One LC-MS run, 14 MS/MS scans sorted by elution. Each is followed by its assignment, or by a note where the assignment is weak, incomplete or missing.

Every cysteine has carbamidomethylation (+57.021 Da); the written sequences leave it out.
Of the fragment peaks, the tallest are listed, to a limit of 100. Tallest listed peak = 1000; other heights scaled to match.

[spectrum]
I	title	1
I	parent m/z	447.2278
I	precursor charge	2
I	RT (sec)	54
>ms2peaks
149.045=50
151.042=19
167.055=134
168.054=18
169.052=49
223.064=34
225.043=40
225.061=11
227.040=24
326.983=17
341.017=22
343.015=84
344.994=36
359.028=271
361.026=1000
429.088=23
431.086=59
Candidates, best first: none found

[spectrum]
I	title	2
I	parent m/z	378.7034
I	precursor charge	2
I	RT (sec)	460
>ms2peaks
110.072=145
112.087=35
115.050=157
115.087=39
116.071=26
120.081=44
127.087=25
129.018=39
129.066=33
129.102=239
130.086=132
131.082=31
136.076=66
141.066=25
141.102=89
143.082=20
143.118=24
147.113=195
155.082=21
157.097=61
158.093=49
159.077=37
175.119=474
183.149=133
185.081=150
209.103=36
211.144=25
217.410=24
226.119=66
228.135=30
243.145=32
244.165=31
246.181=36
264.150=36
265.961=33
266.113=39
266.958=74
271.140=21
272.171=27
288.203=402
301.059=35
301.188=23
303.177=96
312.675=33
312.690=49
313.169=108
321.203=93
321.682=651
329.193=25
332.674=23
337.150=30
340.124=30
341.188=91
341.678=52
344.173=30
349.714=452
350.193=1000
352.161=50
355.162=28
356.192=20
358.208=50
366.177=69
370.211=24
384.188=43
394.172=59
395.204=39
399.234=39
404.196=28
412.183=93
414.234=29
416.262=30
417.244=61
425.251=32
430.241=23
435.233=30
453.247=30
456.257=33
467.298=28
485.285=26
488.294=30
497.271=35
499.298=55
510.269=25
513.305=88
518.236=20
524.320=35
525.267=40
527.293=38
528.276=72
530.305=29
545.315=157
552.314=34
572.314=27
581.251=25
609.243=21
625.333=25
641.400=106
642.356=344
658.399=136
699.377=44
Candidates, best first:
1) QTAPSPR, probability 25%
2) anything else, probability 75%
Matched peaks:
175.119,y1
158.093,y1-NH3
527.293,y5
264.150,y5++
112.087,imm(R-NH3)
456.257,y4
272.171,y2
510.269,y5-NH3

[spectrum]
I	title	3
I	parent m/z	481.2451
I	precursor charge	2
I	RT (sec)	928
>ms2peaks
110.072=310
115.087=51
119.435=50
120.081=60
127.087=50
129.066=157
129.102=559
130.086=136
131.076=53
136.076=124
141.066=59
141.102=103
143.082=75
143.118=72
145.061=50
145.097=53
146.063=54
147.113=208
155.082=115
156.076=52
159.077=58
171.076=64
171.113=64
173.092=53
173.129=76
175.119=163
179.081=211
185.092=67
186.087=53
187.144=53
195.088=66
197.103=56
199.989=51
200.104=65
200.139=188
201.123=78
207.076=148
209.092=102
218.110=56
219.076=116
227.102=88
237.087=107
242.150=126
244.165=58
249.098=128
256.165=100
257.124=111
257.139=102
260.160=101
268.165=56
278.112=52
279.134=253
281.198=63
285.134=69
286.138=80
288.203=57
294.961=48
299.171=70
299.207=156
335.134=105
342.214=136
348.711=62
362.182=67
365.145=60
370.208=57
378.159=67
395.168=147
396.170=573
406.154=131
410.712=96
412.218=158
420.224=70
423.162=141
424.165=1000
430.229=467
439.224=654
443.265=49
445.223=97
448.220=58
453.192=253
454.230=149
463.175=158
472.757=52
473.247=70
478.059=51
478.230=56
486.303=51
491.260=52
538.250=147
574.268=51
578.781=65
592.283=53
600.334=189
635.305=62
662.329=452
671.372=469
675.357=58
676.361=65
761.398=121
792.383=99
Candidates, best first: no peptide assigned

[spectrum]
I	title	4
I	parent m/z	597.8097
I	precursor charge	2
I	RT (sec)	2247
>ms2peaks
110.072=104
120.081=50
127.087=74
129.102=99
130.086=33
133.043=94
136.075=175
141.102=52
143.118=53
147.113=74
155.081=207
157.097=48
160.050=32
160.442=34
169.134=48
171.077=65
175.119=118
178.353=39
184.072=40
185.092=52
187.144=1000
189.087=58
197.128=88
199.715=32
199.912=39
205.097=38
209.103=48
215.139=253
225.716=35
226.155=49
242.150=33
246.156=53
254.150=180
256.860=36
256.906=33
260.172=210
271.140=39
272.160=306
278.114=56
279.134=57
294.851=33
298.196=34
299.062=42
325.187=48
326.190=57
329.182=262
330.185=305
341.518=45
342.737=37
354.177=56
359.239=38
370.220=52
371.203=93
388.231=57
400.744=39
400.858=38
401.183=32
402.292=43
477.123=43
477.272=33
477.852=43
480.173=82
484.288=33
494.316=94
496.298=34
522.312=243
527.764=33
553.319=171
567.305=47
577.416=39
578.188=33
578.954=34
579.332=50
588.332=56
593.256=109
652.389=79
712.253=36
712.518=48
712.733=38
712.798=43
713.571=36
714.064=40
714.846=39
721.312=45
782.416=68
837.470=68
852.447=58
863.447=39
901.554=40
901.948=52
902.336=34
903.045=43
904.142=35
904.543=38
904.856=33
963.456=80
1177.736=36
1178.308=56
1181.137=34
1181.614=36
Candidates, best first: no peptide assigned

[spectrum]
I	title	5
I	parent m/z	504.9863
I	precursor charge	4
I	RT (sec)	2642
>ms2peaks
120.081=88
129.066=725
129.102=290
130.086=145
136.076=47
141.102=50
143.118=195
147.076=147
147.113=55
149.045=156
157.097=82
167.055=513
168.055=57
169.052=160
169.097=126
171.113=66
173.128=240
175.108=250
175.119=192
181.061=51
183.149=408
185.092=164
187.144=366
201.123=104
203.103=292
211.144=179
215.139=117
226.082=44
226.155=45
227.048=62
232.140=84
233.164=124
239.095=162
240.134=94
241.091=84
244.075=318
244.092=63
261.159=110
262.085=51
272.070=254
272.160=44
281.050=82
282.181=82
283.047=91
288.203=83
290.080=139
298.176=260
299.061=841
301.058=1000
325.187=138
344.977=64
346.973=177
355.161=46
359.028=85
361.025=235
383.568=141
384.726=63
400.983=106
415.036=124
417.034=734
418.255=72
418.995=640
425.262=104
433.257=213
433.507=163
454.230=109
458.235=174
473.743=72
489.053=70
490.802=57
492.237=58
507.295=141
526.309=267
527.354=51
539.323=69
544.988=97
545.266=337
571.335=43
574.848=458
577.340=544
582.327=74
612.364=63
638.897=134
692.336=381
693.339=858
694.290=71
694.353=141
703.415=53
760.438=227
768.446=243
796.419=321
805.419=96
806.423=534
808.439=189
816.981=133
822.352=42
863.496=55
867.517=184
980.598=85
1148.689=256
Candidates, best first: unknown

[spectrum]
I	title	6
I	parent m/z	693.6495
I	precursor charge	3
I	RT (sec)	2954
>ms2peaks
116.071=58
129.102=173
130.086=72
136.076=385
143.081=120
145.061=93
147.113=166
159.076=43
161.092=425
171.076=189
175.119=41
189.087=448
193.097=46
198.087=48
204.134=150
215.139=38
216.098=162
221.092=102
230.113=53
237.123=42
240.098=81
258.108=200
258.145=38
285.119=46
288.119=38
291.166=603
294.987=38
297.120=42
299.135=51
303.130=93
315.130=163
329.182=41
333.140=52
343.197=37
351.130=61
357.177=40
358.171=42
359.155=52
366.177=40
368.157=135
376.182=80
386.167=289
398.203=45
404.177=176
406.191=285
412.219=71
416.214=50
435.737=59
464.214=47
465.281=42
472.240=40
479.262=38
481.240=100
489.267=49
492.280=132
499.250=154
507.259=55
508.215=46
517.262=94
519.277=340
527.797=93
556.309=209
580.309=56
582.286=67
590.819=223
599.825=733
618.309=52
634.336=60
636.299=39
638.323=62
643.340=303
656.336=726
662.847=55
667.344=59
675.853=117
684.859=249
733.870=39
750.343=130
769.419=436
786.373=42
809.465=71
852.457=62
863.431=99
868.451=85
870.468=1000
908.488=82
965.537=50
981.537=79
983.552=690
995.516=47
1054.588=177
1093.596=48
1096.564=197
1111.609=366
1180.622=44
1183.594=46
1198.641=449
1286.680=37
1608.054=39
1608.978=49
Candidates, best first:
1) YGTGEYTDSK[GG]LNETMQK, probability 90%
Modified residues: a diglycine remnant of ubiquitin on K10
Calculated monoisotopic mass: 2077.9262 Da
Matched peaks:
136.076,imm(Y)
129.102,y1-H2O
147.113,y1
750.343,y6
221.092,b2
863.431,y7
130.086,y1-NH3
507.259,y4
193.097,a2
786.373,y12++
636.299,y5
258.145,y2-NH3
Probable co-eluting peptide: TSSGALTLHLDSGK, charge 2, m/z 693.86; its peaks: b2 189.087, y2 204.134, y3 291.166, b4 333.140, b5 404.177, y4 406.191, b6 517.262, y5 519.277, b7 618.309, y6 656.336, y7 769.419, b9 868.451, y8 870.468, b10 981.537, y9 983.552, y10 1054.588, b11 1096.564, y11 1111.609, b12 1183.594, y12 1198.641

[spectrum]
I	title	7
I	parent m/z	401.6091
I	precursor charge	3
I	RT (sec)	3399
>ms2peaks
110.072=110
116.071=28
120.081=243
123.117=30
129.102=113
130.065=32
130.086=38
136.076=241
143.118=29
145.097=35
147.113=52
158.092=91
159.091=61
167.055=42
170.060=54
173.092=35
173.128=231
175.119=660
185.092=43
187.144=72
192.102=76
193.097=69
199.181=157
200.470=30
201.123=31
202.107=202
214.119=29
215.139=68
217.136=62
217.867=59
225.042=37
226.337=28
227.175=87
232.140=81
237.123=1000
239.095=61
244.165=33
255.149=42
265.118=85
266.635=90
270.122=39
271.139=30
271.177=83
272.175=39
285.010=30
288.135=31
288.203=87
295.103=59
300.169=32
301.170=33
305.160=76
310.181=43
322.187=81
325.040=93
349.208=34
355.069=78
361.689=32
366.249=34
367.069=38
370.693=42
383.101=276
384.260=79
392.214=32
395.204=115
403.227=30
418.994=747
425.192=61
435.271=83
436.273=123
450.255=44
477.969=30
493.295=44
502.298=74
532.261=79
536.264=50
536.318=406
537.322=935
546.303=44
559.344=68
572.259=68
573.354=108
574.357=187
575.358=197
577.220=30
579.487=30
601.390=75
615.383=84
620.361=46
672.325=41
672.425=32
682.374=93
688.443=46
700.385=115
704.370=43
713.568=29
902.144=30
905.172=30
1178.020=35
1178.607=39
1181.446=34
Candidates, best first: not identified

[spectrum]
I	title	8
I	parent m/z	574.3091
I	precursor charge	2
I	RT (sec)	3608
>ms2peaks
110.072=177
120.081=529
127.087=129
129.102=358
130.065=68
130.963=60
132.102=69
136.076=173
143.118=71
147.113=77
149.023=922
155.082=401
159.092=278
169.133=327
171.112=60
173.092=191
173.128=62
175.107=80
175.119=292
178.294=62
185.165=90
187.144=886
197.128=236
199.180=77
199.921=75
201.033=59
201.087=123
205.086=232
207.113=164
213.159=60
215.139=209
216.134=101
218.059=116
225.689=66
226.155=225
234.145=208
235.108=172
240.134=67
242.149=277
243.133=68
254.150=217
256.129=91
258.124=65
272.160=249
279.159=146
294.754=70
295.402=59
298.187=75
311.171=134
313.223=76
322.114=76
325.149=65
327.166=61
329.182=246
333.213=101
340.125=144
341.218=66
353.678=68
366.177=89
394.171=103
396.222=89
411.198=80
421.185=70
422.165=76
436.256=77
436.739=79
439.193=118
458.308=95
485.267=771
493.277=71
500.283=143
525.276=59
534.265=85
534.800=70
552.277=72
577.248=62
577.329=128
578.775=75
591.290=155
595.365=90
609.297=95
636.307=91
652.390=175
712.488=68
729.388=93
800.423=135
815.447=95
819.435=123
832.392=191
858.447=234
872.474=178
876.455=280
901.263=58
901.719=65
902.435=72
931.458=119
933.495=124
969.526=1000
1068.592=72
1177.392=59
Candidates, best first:
1) SFLATQPLDR, probability 70%
2) anything else, probability 30%
Matched peaks:
120.081,imm(F)
175.119,y1
235.108,b2
207.113,a2
500.283,y4
800.423,y7
729.388,y6

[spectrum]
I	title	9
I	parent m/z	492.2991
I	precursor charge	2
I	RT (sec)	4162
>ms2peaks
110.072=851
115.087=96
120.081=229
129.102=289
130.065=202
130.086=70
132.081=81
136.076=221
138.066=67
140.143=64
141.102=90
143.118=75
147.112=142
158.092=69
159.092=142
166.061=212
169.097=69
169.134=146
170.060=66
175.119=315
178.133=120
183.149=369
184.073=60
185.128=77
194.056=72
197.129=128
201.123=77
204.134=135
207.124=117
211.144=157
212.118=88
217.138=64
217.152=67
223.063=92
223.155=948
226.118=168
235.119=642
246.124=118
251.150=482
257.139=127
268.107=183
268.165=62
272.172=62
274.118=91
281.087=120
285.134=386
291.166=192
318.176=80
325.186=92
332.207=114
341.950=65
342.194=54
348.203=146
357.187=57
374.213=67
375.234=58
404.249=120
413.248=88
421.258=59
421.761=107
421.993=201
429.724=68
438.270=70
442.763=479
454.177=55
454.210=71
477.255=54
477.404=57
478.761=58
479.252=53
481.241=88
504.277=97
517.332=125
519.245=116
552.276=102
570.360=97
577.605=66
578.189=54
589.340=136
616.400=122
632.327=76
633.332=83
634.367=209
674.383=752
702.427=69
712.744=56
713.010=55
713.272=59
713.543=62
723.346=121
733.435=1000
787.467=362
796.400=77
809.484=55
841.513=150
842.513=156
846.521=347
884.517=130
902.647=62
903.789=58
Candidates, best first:
1) VPIGLESLR, probability 85%
2) anything else, probability 15%
Modified residues: none
Calculated monoisotopic mass: 982.5811 Da
Matched peaks:
674.383,y6
442.763,y8++
787.467,y7
175.119,y1
169.134,a2
884.517,y8
197.129,b2
504.277,y4
158.092,y1-NH3
375.234,y3
809.484,b8
Probable co-eluting peptide: FHPHLPQVLLSGK, charge 3, m/z 491.62; its peaks: y1 147.112, y2 204.134, b2 285.134, y3 291.166, y4 404.249, y5 517.332, b4 519.245, y6 616.400, b5 632.327, y8 841.513

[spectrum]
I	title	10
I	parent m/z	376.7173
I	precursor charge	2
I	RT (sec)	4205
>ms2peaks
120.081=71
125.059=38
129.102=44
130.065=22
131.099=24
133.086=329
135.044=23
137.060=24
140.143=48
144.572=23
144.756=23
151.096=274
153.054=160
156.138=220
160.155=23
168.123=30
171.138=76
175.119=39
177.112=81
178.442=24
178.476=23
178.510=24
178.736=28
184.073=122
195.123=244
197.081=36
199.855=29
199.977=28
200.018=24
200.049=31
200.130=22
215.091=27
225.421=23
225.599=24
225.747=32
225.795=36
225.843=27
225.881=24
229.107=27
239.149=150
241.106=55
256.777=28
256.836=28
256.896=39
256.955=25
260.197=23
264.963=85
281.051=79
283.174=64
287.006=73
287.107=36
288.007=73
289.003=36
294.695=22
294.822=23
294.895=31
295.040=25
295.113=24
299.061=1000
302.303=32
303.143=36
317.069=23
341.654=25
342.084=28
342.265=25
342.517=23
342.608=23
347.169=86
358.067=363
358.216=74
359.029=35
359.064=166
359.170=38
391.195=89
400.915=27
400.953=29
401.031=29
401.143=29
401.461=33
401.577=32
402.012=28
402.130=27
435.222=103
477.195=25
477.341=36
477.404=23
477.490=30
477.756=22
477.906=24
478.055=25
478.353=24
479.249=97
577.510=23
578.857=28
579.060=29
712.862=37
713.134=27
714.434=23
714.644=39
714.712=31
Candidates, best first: no confident match

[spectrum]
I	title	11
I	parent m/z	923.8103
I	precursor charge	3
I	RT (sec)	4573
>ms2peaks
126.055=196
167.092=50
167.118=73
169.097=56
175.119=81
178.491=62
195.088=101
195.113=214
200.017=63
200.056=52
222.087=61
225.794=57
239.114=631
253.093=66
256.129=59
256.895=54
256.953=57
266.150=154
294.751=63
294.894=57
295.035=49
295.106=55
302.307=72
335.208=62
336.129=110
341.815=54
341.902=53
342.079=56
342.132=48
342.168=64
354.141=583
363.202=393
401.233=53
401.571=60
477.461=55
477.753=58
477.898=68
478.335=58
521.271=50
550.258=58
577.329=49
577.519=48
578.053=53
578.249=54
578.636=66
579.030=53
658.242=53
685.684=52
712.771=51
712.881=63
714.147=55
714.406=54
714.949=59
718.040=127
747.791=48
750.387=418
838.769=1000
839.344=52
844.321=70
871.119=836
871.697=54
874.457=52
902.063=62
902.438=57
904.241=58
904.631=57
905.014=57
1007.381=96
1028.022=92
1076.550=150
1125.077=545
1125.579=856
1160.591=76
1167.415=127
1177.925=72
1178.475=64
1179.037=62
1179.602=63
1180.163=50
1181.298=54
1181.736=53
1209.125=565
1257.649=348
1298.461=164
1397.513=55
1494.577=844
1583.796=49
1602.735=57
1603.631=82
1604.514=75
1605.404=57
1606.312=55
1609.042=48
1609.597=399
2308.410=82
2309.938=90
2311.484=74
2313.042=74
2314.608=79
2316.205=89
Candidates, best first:
1) SAPPPAPPPFARPPPPPPAASSYSPYR, probability 90%
Modified residues: none
Calculated monoisotopic mass: 2768.4075 Da
Matched peaks:
838.769,y24+++
1125.579,y21++ 13C
871.119,y25+++
1209.125,y23++
1125.077,y21++
1257.649,y24++
1076.550,y20++
1028.022,y19++
175.119,y1
1160.591,y22++
256.129,b3
521.271,b6
1583.796,y15

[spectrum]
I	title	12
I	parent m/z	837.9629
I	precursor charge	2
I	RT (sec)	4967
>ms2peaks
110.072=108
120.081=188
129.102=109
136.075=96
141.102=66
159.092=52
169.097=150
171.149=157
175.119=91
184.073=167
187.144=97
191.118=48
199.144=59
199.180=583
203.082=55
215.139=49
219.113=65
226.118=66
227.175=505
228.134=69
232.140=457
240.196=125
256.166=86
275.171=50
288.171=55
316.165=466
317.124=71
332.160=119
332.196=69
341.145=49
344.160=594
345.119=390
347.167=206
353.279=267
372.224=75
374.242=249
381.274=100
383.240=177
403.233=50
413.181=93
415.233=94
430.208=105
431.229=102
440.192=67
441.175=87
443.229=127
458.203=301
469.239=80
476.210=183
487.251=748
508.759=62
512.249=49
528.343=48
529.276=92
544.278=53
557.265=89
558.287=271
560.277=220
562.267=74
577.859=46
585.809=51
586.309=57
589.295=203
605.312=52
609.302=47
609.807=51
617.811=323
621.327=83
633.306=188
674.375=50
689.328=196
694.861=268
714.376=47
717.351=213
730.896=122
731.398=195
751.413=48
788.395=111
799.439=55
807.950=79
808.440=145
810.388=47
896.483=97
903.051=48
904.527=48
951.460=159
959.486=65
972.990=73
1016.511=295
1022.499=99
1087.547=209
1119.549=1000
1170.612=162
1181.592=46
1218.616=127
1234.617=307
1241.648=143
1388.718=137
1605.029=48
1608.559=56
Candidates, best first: not identified

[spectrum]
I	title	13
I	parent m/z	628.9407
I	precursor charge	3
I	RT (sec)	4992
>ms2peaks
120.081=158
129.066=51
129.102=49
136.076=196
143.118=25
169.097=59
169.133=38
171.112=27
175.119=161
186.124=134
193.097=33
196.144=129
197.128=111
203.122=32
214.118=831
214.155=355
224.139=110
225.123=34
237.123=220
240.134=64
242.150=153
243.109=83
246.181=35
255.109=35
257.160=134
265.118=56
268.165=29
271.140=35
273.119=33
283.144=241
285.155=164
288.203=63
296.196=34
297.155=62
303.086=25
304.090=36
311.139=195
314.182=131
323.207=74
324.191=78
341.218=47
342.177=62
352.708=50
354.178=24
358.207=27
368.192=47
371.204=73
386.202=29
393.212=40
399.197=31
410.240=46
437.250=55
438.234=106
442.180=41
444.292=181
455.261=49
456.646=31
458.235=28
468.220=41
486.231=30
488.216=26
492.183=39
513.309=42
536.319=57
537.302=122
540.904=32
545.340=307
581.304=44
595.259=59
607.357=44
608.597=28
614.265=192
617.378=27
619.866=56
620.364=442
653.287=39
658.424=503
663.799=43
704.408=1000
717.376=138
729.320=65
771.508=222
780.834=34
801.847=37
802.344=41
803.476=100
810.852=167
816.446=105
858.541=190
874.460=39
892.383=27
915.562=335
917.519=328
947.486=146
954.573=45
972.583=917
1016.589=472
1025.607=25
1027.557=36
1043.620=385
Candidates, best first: unknown
Part of the spectrum fits: GGVAGGSILTGVLR, charge 2, m/z 628.87; its peaks: y1 175.119, b3 214.118, b4 285.155, y2 288.203, b5 342.177, b6 399.197, y4 444.292, b7 486.231, y5 545.340, y6 658.424, y7 771.508, y8 858.541, y9 915.562, y10 972.583, y11 1043.620

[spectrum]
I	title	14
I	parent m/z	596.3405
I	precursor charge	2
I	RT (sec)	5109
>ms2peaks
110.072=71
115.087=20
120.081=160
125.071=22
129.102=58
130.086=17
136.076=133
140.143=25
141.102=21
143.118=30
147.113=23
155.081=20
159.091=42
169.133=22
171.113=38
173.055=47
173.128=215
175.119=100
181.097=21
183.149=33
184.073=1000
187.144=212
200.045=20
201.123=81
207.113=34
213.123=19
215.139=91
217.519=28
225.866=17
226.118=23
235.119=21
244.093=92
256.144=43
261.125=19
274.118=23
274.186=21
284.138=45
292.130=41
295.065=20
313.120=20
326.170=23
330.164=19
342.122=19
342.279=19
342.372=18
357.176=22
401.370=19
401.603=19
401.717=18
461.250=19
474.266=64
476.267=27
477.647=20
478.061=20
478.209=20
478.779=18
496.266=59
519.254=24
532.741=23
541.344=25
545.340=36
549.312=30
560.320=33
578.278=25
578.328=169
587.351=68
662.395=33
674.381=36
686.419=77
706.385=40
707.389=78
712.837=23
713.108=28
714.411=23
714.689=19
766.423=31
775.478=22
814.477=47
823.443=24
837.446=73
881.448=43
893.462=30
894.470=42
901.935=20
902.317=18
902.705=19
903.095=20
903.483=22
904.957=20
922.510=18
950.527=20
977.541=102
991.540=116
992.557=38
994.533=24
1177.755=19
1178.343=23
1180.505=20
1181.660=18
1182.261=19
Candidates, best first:
1) TLYQVLGLER, probability 90%
Modified residues: none
Calculated monoisotopic mass: 1190.6659 Da
Matched peaks:
187.144,a2
136.076,imm(Y)
977.541,y8
175.119,y1
215.139,b2
686.419,y6
587.351,y5
474.266,y4
814.477,y7

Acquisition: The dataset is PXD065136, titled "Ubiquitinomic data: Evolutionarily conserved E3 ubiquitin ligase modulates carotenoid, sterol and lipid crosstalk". organism=Phaffia rhodozyma. Sample conditions: strain: CBS 6938; material: cells; time: 12 h culture; extract: K-ε-GG ubiquitin remnant peptide enrichment. Proteins were digested with trypsin. MS2 spectra: HCD, acquired on Q Exactive HF-X.